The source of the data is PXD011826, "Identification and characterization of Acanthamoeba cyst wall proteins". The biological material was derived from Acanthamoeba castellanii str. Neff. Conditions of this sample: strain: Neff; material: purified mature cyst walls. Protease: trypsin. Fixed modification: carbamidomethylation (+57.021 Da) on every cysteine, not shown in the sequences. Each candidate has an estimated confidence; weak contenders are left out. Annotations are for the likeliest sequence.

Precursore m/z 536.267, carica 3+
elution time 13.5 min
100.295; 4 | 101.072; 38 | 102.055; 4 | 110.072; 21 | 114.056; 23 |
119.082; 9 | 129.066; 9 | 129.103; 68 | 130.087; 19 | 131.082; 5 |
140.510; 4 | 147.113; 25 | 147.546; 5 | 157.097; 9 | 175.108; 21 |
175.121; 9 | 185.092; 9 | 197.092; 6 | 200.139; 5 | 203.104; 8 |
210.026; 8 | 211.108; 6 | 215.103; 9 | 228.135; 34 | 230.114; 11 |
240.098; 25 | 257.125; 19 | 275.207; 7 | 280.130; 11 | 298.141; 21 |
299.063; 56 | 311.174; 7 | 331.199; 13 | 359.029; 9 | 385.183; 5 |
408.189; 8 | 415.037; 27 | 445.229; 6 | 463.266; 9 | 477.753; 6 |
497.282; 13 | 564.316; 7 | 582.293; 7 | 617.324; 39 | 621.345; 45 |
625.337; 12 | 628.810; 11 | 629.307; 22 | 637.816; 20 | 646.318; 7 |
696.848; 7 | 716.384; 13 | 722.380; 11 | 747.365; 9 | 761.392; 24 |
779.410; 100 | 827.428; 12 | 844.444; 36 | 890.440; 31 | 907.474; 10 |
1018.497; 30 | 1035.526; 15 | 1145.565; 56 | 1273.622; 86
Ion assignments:
* 147.113 = y1
* 275.207 = y2
* 463.266 = y4
* 564.316 = y5
* 621.345 = y6
* 311.174 = y6++
* 722.380 = y7
* 779.410 = y8
* 907.474 = y9
* 1035.526 = y10
* 582.293 = y11++
* 646.318 = y12++
* 696.848 = y13++
* 747.365 = y14++
* 114.056 = b1
* 215.103 = b2
* 129.103 = y1-H2O
* 130.087 = y1-NH3
* 761.392 = y8-H2O
* 890.440 = y9-NH3
* 445.229 = y9-H2O++
* 1018.497 = y10-NH3
* 1145.565 = y11-H2O
* 1273.622 = y12-H2O
* 637.816 = y12-NH3++
* 197.092 = b2-H2O
* 298.141 = b3-H2O
* 175.108 = internal-TT-CO
* 185.092 = internal-TT-H2O
* 203.104 = internal-TT
* 230.114 = internal-TQ
* 257.125 = internal-QQ
* 385.183 = internal-QQQ
* 101.072 = Q immonium
Potential peptides:
* [Acetyl]-ATTQQQQGTGTGMKK - firm
Backbone bonds with an ion: 13 of 14
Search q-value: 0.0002
Order not shown by the fragments: G12-M13